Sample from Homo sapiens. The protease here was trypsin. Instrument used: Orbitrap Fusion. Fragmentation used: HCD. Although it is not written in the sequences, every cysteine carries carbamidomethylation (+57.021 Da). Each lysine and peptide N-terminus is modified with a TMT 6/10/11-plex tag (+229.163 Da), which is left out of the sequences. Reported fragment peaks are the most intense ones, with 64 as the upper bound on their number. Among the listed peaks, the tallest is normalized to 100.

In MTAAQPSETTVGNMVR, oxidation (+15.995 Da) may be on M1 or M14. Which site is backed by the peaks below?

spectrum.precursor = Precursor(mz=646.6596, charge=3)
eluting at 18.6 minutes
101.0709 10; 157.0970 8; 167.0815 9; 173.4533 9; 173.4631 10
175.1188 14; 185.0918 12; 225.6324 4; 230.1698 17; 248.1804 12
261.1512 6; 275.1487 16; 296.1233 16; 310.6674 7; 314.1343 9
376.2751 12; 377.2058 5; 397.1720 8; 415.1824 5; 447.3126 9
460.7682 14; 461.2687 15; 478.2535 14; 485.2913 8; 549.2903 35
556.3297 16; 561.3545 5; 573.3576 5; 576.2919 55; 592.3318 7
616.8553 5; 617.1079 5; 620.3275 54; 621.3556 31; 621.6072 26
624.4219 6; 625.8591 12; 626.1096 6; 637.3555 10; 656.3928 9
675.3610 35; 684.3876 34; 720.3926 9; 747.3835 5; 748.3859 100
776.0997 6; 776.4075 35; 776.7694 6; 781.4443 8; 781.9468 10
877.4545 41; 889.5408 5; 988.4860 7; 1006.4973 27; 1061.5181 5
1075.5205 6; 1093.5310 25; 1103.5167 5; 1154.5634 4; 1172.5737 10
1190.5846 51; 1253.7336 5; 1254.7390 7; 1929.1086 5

Agreement with y(5) at 576.2919, b(4) at 620.3275 and b(5) at 748.3859 is found for M1 but not for M14. M1 bears the modification, and the peptide is M(+15.99)TAAQPSETTVGNMVR.

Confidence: 0.99
Labelled peaks: 101.07 [immonium Q], 157.10 [int(VG)], 167.08 [int(PS-18)], 175.12 [y(1)], 185.09 [int(PS)], 230.17 [cleaved tag], 296.12 [int(PSE-18)], 314.13 [int(PSE)], 377.21 [b(1)], 415.18 [int(PSET)], 478.25 [b(2)], 485.29 [b(3)-64], 549.29 [b(3)], 556.33 [b(4)-64], 576.29 [y(5)], 592.33 [a(4)], 620.33 [b(4)], 675.36 [y(6)], 684.39 [b(5)-64], 720.39 [a(5)], 748.39 [b(5)], 776.41 [y(7)], 781.44 [b(6)-64], 877.45 [y(8)], 988.49 [y(9)-18], 1006.50 [y(9)], 1061.52 [b(8)], 1075.52 [y(10)-18], 1093.53 [y(10)], 1172.57 [y(11)-18], 1190.58 [y(11)]